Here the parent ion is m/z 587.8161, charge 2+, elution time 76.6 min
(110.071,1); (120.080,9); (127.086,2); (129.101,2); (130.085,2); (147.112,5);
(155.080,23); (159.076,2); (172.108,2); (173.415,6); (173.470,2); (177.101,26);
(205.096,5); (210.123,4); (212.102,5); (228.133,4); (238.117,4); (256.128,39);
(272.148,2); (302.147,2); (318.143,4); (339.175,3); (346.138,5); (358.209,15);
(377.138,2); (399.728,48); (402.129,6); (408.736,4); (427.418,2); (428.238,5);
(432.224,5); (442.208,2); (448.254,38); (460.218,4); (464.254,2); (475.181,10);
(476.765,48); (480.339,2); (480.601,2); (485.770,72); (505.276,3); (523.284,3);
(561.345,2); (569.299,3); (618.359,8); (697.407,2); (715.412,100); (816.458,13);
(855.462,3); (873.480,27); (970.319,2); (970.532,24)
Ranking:
#1 GFPGTPGLPGFK (confidence 0.99)
Precursor error: -0.5 ppm; Bond coverage: 7 of 11; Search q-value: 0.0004; Protein: Collagen alpha-2(I) chain (COL1A2, P08123); Protein positions: 166-177; Species: Homo sapiens; Precursor neutral mass: 1173.618 Da; Residues whose order the peaks leave open: G1-F2, G7-L8, P9-F11
Interpreted peaks:
120.080,imm. F
127.086,internal PG-CO
129.101,y1-H2O
130.085,y1-NH3
147.112,y1
155.080,internal PG
159.076,internal GT
177.101,a2
205.096,b2
238.117,internal PGT-H2O
256.128,internal PGT
302.147,b3
358.209,y7^2+
399.728,y8-H2O^2+
408.736,y8^2+
428.238,y9-H2O^2+
432.224,a5
442.208,b5-H2O
448.254,y4
460.218,b5
476.765,y10-H2O^2+
485.770,y10^2+
523.284,internal PGTPGL
618.359,y6
715.412,y7
816.458,y8
855.462,y9-H2O
873.480,y9
970.532,y10

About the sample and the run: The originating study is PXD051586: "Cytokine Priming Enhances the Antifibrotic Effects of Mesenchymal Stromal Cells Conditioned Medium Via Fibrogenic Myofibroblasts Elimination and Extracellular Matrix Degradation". Sample: Homo sapiens. Sample details: strain: adipose-derived mesenchymal stromal cells; material: conditioned medium; treatment: none (resting); extract: proteins retained on 3 kDa filter. Proteins were cut into peptides with trypsin. Instrument | Orbitrap Fusion.